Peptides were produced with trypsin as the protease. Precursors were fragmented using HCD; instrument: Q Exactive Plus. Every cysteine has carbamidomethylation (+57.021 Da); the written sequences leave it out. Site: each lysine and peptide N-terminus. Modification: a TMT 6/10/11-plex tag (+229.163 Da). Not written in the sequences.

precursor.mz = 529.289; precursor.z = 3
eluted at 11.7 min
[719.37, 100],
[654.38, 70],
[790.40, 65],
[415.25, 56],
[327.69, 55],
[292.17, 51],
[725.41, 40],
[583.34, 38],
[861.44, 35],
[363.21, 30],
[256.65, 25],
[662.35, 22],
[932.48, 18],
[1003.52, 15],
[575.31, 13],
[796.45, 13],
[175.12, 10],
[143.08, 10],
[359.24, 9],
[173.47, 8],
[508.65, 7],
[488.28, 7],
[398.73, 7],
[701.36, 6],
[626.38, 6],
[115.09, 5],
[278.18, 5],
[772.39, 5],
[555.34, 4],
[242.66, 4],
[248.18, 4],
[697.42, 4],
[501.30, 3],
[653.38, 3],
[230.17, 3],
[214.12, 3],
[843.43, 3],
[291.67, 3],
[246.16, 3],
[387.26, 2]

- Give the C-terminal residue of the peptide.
  R, that is, arginine.

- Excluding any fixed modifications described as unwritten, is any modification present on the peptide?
  No, none.

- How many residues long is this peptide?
  A total of 15 residues.

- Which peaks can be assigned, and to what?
    115.09 int(AA-CO)
  143.08 int(AA)
  175.12 y1
  214.12 int(AAA)
  230.17 cleaved tag
  246.16 y2
  359.24 y3
  387.26 a2
  415.25 b2
  488.28 y4
  555.34 a4
  575.31 y5
  583.34 b4
  626.38 a5
  654.38 b5
  662.35 y6
  697.42 a6
  701.36 y7-H2O
  719.37 y7
  725.41 b6
  772.39 y8-H2O
  790.40 y8
  796.45 b7
  843.43 y9-H2O
  861.44 y9
  932.48 y10
  1003.52 y11

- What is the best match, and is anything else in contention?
  GQPAAAAAGSSELAR [0.99]

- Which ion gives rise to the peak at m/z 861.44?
  Peak m/z 861.44 -> y9: the last 9 residues (AAGSSELAR), charge 1+.

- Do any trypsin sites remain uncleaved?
  It has none.

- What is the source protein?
  adenine phosphoribosyltransferase (CTHT_0058720, G0SCX6, Chaetomium thermophilum), residues 36 to 50.